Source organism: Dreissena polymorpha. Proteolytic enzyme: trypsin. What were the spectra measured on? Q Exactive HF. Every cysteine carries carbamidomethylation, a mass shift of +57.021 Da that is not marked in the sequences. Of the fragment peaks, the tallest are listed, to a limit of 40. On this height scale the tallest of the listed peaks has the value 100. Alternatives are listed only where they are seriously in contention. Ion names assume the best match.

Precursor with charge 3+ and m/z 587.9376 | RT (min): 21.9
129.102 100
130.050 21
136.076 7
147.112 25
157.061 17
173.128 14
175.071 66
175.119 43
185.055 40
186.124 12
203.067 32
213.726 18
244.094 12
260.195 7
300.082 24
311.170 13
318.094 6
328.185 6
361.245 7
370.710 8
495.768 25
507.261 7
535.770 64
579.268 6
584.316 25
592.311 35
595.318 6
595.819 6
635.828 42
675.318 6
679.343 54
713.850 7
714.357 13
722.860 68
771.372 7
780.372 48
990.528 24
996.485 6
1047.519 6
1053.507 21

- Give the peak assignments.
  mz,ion
175.12,y1 +R
584.32,y5
370.71,y6 2+ +R
507.26,y9 2+ +SGE
535.77,y10 2+ +G
592.31,y11 2+ +L
635.83,y12 2+ +S
679.34,y13 2+ +S
722.86,y14 2+ +S
780.37,y15 2+ +D
203.07,b2 +DS
318.09,b3 +D
996.49,y9-NH3
1053.51,y10-NH3
713.85,y14-H2O 2+
714.36,y14-NH3 2+
771.37,y15-H2O 2+
185.06,b2-H2O
300.08,b3-H2O
175.07,a2

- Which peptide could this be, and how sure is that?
  DSDSSSLGSGERPSPQR
Probability correct: 99%